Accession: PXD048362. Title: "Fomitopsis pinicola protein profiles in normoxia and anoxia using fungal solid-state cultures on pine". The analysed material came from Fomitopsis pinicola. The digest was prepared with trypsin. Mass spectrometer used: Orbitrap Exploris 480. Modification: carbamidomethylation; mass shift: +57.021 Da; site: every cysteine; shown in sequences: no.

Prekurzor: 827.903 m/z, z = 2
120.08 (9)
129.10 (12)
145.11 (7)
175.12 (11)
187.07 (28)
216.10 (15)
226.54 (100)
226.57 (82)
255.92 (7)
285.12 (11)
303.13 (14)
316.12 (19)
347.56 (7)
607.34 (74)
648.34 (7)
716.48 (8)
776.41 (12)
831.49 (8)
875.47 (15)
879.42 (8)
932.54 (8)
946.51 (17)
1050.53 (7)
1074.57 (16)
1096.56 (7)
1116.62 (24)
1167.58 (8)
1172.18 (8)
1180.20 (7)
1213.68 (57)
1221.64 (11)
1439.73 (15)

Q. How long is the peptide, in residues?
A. The peptide is 14 residues long.

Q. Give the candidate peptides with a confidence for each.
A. SQSMFQAVQTVWSR
Conf.: firm

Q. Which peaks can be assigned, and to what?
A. 120.08 = F immonium, 175.12 = y1, 216.10 = b2, 285.12 = b3-H2O, 303.13 = b3, 648.34 = y5, 776.41 = y6, 875.47 = y7, 946.51 = y8, 1074.57 = y9, 1221.64 = y10, 1439.73 = y12

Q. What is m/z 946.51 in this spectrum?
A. It is y8 at m/z 946.51: the last 8 residues (AVQTVWSR), charge 1+.